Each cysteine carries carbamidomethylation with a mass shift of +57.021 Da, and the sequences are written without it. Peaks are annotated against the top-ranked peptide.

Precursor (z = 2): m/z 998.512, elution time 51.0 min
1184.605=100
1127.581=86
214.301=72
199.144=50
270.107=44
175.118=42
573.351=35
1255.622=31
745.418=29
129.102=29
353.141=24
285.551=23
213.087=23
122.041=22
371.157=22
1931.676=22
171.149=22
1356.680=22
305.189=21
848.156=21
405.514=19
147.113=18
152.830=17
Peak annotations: 175.118 = y1+ +R; 573.351 = y4+ +LWV; 1127.581 = y10+; 1184.605 = y11+ +G; 1255.622 = y12+ +A; 1356.680 = y13+ +T; 199.144 = b2+ +VV; 171.149 = a2+; 213.087 = int(PD); 270.107 = int(PDG); 371.157 = int(PDGT)
Peptide matches:
1. VVAPDGTTAGPGVEGDLWVR (90%)
Chemical formula: C88H138N24O29; Share of listed intensity explained: 60%; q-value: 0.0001; Organism: Mycobacterium tuberculosis; Precursor neutral mass: 1995.009 Da

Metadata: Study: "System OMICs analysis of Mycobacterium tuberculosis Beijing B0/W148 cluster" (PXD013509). The material is from Mycobacterium tuberculosis. Proteogenomic and multi-omics characterisation of Mycobacterium tuberculosis strain RUS_B0, a representative of the Beijing B0/W148 cluster, compared with reference strain H37Rv. Label-free proteomics of cultured cells was combined with genome and RNA-seq data to find expression differences, correct gene start sites and identify new genes; the H37Rv proteome came from a separate dataset. Sample conditions: material: cells; medium: Middlebrook 7H9 with OADC; extract: whole-cell lysate, in-gel trypsin digest. The sample was digested using trypsin. Measurements were performed with Q Exactive as the instrument.